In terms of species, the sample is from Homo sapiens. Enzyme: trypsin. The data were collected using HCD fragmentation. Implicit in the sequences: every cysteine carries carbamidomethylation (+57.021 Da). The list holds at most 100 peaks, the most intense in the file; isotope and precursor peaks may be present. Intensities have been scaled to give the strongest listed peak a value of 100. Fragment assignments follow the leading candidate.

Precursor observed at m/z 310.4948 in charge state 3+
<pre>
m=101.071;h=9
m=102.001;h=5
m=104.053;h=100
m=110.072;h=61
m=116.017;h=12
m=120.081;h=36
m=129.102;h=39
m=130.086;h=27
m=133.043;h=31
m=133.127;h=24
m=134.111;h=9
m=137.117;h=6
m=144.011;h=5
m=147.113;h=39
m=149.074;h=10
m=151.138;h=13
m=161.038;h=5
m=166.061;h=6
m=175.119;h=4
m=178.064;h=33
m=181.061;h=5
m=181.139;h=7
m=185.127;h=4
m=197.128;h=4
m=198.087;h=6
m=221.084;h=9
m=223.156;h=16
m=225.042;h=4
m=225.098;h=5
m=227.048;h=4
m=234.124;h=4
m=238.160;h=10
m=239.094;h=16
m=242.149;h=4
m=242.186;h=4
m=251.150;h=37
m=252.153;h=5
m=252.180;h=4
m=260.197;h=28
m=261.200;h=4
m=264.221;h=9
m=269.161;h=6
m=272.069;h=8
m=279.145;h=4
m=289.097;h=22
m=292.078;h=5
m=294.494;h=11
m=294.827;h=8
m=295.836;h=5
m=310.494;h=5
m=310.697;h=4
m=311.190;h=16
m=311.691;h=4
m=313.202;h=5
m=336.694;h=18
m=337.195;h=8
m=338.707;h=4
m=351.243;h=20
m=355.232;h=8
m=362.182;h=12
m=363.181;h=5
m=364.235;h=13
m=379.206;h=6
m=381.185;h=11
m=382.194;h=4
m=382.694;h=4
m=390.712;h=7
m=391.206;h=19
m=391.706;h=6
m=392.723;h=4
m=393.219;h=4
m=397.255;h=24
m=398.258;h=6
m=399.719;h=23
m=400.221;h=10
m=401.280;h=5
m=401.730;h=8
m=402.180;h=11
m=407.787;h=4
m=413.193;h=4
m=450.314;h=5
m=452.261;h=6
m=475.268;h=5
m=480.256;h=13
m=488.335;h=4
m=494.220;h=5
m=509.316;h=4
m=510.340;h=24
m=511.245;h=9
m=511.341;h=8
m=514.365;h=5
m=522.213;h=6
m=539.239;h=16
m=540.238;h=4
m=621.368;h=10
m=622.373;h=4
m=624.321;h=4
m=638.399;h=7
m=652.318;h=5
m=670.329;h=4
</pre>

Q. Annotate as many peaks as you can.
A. 147.11 (y1) | 260.20 (y2) | 397.26 (y3) | 510.34 (y4) | 638.40 (y5) | 399.72 (y6^2) | 292.08 (b2) | 129.10 (y1-H2O) | 130.09 (y1-NH3) | 242.19 (y2-H2O) | 621.37 (y5-NH3) | 391.21 (y6-NH3^2) | 310.49 (p^3) | 364.24 (int LHL) | 379.21 (int QLH) | 402.18 (int CQL) | 539.24 (int CQLH) | 101.07 (imm. Q) | 104.05 (imm. M) | 110.07 (imm. H) | 133.04 (imm. C(cam)) | 261.20 (y2 isotope) | 391.71 (y6-NH3^2 isotope) | 398.26 (y3 isotope) | 400.22 (y6^2 isotope) | 511.34 (y4 isotope) | 540.24 (int CQLH isotope) | 622.37 (y5-NH3 isotope)

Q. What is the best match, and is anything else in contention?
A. MCQLHLK
P(correct): 0.99
Close rivals: none close

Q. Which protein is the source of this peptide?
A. Transcription factor 12 (TCF12, Q99081), residues 603 to 609.

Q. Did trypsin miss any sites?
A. There are none.

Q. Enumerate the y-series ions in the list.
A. y1, y2, y3, y4, y5 and y6.